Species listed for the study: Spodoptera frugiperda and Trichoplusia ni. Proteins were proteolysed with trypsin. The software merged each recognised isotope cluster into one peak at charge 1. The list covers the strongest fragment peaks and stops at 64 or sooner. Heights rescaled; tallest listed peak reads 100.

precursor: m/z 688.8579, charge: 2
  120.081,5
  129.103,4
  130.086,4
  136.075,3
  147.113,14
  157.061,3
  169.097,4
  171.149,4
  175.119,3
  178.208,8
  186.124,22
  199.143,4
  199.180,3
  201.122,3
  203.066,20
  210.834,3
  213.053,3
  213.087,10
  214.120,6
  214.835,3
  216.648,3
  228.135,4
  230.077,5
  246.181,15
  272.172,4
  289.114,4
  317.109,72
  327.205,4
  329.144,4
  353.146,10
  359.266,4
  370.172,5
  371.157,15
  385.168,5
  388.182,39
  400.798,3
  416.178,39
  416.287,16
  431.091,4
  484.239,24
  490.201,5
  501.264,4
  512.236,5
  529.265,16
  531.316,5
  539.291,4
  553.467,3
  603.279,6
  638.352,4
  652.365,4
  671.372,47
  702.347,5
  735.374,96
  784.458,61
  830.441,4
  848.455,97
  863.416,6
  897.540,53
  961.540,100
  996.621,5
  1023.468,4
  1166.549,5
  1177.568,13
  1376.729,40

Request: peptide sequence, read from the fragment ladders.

The 2+ precursor at m/z 688.8579 corresponds to a neutral mass of 1375.701 Da.

With water plus a proton (19.018) as the starting point, the y ladder from the C-terminus reads:
y1 147.113: +128.095 = K
y2 246.181: +99.068 = V
y3 359.266: +113.085 = L/I
y4 416.287: +57.021 = G
y5 531.316: +115.029 = D
y7 735.374: +204.058 = possibly G + M(+15.99) (order not shown)
y8 848.455: +113.081 = L/I
y9 961.540: +113.085 = L/I
From the final y ion to the full peptide (MH+): 415.17 = a gap, left open

From a start of one proton (1.007), the b ions read from the N-terminal end:
b2 203.066: +202.059 = possibly A + M, or D + S (order not shown)
b3 317.109: +114.043 = N
b4 416.178: +99.069 = V
b5 529.265: +113.087 = L/I

These steps get as far as <gap 202.059>NVLL<gap 204.058>DGLVK, leaving the gaps open. L stands for leucine or isoleucine, which have the same mass.

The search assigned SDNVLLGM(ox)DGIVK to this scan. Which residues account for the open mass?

202.059: SD, 202.059 by calculation
204.058: GM(ox), 204.057 by calculation
Whole peptide: calculated 1375.702 Da, measured 1375.701.

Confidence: confident, 99%
Assigned peaks:
* 129.103 = y1-H2O
* 130.086 = y1-NH3
* 147.113 = y1
* 186.124 = internal-NV-CO
* 203.066 = b2
* 214.120 = internal-NV
* 230.077 = internal-DN
* 246.181 = y2
* 289.114 = a3
* 317.109 = b3
* 327.205 = internal-NVL
* 329.144 = internal-DNV
* 359.266 = y3
* 388.182 = a4
* 416.178 = b4
* 416.287 = y4
* 501.264 = a5
* 512.236 = b5-NH3
* 529.265 = b5
* 531.316 = y5
* 671.372 = y7-CH4SO
* 735.374 = y7
* 784.458 = y8-CH4SO
* 830.441 = y8-H2O
* 848.455 = y8
* 897.540 = y9-CH4SO
* 961.540 = y9